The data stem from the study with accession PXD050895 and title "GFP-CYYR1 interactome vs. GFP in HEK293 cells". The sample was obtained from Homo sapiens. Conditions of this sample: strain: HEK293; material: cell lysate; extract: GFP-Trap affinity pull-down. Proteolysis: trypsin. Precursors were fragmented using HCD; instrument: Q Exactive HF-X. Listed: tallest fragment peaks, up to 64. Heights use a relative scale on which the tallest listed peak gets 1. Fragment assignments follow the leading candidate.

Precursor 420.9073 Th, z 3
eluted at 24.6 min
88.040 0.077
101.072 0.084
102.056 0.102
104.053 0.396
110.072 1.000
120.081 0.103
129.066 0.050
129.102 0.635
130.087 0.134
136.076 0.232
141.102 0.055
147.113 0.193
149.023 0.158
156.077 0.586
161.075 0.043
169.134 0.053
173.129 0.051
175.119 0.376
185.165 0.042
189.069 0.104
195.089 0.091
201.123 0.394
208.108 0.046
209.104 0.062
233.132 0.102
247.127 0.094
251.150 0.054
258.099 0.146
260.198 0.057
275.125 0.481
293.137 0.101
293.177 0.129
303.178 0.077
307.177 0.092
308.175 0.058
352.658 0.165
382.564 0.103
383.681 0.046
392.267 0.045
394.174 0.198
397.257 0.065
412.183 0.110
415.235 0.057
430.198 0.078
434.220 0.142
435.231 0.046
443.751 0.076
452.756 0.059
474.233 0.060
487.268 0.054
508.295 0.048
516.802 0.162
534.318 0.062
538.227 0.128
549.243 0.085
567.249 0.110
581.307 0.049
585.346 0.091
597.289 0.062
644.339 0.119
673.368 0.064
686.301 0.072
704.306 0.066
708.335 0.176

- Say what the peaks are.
  110.072 = imm H, 129.102 = y1-H2O+, 201.123 = a2+, 147.113 = y1+, 516.802 = y8++, 130.087 = y1-NH3+, 382.564 = y9+++, 102.056 = imm E, 101.072 = imm Q, 88.040 = a1+, 443.751 = y7-H2O++, 397.257 = y3+, 534.318 = y4+, 452.756 = y7++, 415.235 = precursor-NH3+++, 260.198 = y2+, 508.295 = y8-NH3++

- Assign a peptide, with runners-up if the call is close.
  DLKEIQHHLK
ID confidence: near certain, 99%
Could also be: none found